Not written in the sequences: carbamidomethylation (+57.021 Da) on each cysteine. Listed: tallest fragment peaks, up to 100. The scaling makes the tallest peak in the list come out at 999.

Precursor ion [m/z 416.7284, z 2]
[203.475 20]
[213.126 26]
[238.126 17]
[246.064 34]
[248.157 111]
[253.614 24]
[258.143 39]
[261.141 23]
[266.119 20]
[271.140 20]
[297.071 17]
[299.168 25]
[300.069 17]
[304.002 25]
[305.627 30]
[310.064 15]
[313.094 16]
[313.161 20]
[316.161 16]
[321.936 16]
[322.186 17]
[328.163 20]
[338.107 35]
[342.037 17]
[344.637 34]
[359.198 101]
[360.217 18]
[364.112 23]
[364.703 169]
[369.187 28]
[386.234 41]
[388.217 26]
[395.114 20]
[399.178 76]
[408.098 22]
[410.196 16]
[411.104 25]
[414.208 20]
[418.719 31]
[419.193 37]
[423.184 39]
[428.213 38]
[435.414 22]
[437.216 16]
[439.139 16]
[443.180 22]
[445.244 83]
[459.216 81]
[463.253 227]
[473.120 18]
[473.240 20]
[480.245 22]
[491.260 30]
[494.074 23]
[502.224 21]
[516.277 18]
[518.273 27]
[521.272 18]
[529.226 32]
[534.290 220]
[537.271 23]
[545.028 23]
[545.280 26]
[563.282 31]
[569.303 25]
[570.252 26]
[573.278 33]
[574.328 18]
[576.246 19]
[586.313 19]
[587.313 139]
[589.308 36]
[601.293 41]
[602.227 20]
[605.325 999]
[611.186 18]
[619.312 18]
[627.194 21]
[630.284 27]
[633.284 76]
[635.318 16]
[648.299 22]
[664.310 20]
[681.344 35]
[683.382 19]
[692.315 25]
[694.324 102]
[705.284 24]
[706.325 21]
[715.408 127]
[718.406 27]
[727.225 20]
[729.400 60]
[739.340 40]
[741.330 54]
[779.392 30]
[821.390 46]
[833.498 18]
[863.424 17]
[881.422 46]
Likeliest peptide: NIAASQTK
Confidence in the match: 99%
Precursor error: -3.3 ppm; Intensity explained: 41%; Cleavages seen: 5 of 7; From protein: Cobalt-zinc-cadmium resistance protein CzcA (SAMN05444388_1253, A0A1M6Y2J2); Residues: 1281-1288; Protein's organism: Flavobacterium johnsoniae; Measured neutral mass: 831.442 Da; Stretches of unproven order: S5-Q6, T7-K8
Fragment matches:
y(6)	605.325
y(4)	463.253
y(5)	534.290
y(6)-18	587.313
y(2)	248.157
y(3)-17	359.198
y(4)-18	445.244
y(7)	718.406
b(3)	299.168
y(5)-18	516.277

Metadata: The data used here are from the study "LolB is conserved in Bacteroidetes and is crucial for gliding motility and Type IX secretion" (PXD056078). Sample source (organism): Flavobacterium johnsoniae. Enzyme used for proteolysis: trypsin. Data acquired on timsTOF Pro.